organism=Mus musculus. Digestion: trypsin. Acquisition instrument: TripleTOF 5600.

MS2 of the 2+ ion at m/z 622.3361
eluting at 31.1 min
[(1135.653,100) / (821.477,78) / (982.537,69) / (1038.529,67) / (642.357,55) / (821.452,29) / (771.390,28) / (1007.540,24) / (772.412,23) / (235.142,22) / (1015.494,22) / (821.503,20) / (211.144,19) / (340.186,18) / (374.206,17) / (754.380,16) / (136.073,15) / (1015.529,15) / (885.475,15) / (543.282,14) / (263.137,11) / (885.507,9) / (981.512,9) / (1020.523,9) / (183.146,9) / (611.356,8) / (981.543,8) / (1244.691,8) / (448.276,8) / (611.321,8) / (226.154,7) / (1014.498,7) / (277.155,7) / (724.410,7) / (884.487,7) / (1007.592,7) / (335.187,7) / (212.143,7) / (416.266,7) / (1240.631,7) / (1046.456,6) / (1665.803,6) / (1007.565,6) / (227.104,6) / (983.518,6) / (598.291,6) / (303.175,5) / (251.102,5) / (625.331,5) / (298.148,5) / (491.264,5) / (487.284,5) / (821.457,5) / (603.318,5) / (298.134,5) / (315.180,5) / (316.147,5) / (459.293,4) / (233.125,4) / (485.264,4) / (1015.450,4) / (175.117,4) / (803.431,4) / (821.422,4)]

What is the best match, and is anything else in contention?
VYPLEPELQR (very high)

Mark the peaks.
136.07 immonium Y; 175.12 y1; 235.14 a2; 263.14 b2; 303.18 y2; 416.27 y3; 491.26 y8²⁺; 625.33 y5-NH3; 642.36 y5; 754.38 y6-NH3; 771.39 y6; 884.49 y7; 981.54 y8

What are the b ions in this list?
b2.